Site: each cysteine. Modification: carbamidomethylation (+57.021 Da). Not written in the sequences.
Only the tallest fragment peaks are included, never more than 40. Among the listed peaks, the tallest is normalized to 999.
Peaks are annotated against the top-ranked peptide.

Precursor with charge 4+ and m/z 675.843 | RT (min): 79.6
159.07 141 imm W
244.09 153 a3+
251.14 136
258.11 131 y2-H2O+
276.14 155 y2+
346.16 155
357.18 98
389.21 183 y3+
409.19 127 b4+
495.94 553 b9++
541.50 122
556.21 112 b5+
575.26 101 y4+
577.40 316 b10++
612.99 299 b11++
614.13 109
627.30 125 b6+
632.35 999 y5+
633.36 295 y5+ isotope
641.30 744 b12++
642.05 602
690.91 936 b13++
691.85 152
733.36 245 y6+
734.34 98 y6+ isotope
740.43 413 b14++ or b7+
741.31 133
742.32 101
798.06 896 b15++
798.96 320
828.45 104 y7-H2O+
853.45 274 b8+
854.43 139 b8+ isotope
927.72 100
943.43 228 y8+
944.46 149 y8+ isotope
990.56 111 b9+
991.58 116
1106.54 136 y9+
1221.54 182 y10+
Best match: AEAHFALIHYAGVVDYN[-17.0265]ITGWLEK
Probability: 0.75

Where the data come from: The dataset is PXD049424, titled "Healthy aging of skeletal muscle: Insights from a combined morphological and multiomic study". The sample comes from Homo sapiens. Sample details: material: skeletal muscle biopsy; clinical group: healthy (no neuromuscular disorder); extract: whole tissue protein lysate, tryptic digest. Proteins were subjected to digestion with trypsin. Fragmentation by HCD; spectra measured on Orbitrap Fusion Lumos. MS2 resolution: low (0.5 m/z tolerance).